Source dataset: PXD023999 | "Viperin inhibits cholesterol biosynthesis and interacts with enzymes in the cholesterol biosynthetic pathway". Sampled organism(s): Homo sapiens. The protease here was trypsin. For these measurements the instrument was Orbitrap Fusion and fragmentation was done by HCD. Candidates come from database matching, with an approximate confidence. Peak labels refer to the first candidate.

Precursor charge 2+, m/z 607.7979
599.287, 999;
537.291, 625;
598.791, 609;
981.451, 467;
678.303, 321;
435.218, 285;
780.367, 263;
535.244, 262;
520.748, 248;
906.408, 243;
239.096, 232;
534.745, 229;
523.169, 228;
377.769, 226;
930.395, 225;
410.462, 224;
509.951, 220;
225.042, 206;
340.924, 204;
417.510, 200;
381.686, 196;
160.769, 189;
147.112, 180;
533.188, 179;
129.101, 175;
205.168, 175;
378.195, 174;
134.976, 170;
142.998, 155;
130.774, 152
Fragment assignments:
ion	m/z
y1	147.112
y4	378.195
y5	435.218
y7	678.303
y9	930.395
b4	537.291
b6	780.367
b9	981.451
b10^2	534.745
y1-H2O	129.101
y10-H2O^2	520.748
b6-H2O^2	381.686
b8-H2O	906.408
parent-H2O^2	598.791
parent-NH3^2	599.287
b10^2 13C	535.244
Potential peptides: {"RKHDNEGSGSK": 0.99}
Molecular formula: C47H79N19O19; Calculated mass: 1213.5800 Da; Precursor mass error: +1.1 ppm; Backbone bonds with an ion: 6 of 10; Organism: Homo sapiens; Measured neutral mass: 1213.581 Da; Order not shown by the fragments: R1-K2, H3-D4, N5-E6, S8-G9